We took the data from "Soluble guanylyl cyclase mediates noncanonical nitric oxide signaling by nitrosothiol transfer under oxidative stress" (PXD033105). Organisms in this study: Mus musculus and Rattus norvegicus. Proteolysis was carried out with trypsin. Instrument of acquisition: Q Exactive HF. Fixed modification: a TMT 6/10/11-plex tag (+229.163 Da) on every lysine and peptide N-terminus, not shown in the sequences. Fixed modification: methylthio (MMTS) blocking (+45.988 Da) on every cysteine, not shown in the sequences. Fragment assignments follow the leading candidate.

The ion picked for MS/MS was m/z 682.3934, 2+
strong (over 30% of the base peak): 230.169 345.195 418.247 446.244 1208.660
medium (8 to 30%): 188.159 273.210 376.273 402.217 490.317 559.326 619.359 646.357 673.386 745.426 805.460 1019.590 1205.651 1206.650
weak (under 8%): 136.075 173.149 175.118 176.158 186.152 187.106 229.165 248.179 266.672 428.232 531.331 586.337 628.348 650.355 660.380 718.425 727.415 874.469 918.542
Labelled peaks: y1 at 376.273 | y2 at 490.317 | y3 at 619.359 | y4 at 718.425 | y5 at 805.460 | y6 at 918.542 | y7 at 1019.590 | b1 at 345.195 | b2 at 446.244 | b3 at 559.326 | b4 at 646.357 | b5 at 745.426 | b6 at 874.469 | b2-H2O at 428.232 | b4-H2O at 628.348 | b5-H2O at 727.415 | a2 at 418.247 | a3 at 531.331 | parent-H2O++ at 673.386 | int. SV at 187.106 | cleaved tag at 230.169
Match: DTISVENK (99%)
Monoisotopic mass: 1362.7760 Da | Precursor mass error: -2.8 ppm | Backbone bonds with an ion: 7 of 7 | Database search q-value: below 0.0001 | Order taken from the database: none